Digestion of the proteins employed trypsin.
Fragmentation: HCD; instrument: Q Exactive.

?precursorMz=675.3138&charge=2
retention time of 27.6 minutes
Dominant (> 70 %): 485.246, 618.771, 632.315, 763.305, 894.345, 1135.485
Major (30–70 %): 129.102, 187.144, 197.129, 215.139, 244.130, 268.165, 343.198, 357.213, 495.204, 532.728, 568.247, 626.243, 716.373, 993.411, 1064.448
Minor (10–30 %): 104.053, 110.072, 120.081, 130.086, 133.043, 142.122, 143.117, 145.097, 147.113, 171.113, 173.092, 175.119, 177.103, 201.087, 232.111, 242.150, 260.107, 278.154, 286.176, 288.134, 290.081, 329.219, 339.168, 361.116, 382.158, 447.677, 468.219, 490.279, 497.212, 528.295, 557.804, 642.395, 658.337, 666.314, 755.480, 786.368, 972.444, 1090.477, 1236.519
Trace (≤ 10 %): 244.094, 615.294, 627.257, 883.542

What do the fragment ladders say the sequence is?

The precursor ion at m/z 675.3138 carries charge 2+, so its neutral mass is 1348.613 Da.

Reading from the C-terminal end, the y series starts at water plus a proton (19.018):
y1 147.113: +128.095 = K
y2 278.154: +131.041 = M
y4 495.204: +217.050 = maybe C(+57.02) + G; order not shown
y5 626.243: +131.039 = M
y6 763.305: +137.062 = H
y7 894.345: +131.040 = M
y8 993.411: +99.066 = V
y9 1064.448: +71.037 = A
y10 1135.485: +71.037 = A
Remainder from the last y ion to MH+: 214.14 = maybe L/I + T; order not shown

The b-ion series, read from the N-terminus, with a start of 1.007 (one proton):
b2 215.139: +214.132 = maybe L/I + T; order not shown
b3 286.176: +71.037 = A
b4 357.213: +71.037 = A

These singly charged ions give only part of the sequence: <214.132>AAVMHM<217.050>MK.

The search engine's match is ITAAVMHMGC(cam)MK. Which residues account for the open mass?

214.132: IT, 214.132 by calculation
217.050: GC(cam), 217.052 by calculation
Calculated mass 1348.612 Da; observed 1348.613 Da.

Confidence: 99%
Annotated peaks: y1 = 147.113, y2 = 278.154, y4 = 495.204, y5 = 626.243, y6 = 763.305, y6^2 = 382.158, y7 = 894.345, y7^2 = 447.677, y8 = 993.411, y8^2 = 497.212, y9 = 1064.448, y9^2 = 532.728, y10 = 1135.485, y10^2 = 568.247, y11^2 = 618.771, b2 = 215.139, b3 = 286.176, b4 = 357.213, y1-18 = 129.102, y1-17 = 130.086, b2-18 = 197.129, b3-18 = 268.165, a2 = 187.144, a4 = 329.219, p-18^2 = 666.314, AV-28 internal = 143.117, TA-28 internal = 145.097, AV internal = 171.113, TA internal = 173.092, AAV internal = 242.150, TAA internal = 244.130, TAAV internal = 343.198, immonium M = 104.053, immonium H = 110.072, immonium C(cam) = 133.043